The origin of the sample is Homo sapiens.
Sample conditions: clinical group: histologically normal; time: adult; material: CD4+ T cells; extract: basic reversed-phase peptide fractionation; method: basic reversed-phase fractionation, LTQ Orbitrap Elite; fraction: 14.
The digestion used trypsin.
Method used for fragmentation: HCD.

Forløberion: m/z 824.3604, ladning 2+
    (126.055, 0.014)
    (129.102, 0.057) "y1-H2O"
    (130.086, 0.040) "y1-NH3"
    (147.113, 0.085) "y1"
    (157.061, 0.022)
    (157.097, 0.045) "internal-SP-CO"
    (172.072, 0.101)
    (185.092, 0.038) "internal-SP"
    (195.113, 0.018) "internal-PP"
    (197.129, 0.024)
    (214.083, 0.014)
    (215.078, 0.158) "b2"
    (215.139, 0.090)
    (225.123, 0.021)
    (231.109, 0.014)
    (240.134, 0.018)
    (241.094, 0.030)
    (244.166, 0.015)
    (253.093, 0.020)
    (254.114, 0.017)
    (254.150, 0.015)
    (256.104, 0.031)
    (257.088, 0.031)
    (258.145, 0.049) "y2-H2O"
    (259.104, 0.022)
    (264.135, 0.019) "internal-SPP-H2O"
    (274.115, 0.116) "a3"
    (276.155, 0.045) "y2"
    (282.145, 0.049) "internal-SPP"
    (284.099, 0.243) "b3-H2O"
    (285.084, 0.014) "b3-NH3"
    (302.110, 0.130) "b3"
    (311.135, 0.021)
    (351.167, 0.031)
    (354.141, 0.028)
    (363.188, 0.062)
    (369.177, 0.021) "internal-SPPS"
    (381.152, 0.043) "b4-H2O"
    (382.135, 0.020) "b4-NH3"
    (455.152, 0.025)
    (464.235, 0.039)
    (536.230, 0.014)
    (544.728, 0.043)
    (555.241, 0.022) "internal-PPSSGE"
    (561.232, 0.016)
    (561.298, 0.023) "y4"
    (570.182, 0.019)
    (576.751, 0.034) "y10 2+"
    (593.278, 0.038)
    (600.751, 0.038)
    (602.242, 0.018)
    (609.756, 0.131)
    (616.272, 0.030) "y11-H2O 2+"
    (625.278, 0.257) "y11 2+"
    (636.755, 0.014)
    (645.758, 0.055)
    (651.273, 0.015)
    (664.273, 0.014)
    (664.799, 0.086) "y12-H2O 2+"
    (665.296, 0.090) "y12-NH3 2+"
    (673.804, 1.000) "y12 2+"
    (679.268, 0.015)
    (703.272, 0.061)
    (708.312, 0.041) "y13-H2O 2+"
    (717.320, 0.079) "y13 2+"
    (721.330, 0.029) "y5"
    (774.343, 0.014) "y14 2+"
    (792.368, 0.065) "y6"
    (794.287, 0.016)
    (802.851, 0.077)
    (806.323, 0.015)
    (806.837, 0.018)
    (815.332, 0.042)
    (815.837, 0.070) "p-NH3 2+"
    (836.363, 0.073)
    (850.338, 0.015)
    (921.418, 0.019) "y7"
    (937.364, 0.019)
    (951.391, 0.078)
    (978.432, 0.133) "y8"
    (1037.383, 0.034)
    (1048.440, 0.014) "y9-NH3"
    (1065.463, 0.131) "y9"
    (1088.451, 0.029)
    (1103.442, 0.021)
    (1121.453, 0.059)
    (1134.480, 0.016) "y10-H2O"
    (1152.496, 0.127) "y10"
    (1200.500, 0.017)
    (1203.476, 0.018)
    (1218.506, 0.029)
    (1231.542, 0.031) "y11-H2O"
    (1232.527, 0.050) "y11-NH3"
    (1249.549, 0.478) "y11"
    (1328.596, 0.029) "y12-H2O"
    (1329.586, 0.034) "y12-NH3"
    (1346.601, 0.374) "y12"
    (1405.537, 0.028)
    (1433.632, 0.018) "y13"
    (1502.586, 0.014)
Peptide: [Carbamyl]-GNSPPSSGEAC[Carbamidomethyl]REEK
Certainty: 90%
Modifications: carbamylation on the N-terminus and carbamidomethylation on C11
Molecular formula: C63H102N22O28S
Mass error: +6.5 ppm
Explained intensity: 71%
Observed mass: 1646.706 Da
Residues whose order the peaks leave open: R12-E13